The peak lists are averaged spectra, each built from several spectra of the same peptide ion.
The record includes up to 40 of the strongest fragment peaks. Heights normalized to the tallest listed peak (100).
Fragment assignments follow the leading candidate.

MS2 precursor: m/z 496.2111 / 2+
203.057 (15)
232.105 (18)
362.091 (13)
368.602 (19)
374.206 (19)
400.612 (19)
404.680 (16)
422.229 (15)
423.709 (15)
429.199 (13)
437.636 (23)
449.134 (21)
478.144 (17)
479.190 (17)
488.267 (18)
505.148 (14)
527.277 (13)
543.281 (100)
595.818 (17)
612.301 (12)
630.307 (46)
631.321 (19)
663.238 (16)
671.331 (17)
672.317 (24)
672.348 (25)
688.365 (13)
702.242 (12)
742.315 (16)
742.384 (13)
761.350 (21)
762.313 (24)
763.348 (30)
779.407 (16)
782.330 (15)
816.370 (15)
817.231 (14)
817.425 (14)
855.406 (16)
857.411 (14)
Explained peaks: y5 (543.281), y6 (630.307), y7 (761.350), b3 (362.091), b4 (449.134), y4-NH3 (429.199), y6-H2O (612.301), a2 (203.057), y6 13C (631.321)
Matches:
#1 DDMSPAEAR (prob. 90%)
Molecular formula: C38H62N12O17S
Matched intensity: 33%
Backbone bonds with an ion: 3 of 8

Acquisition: Species sampled: Zea mays. Fragmentation was carried out by CID.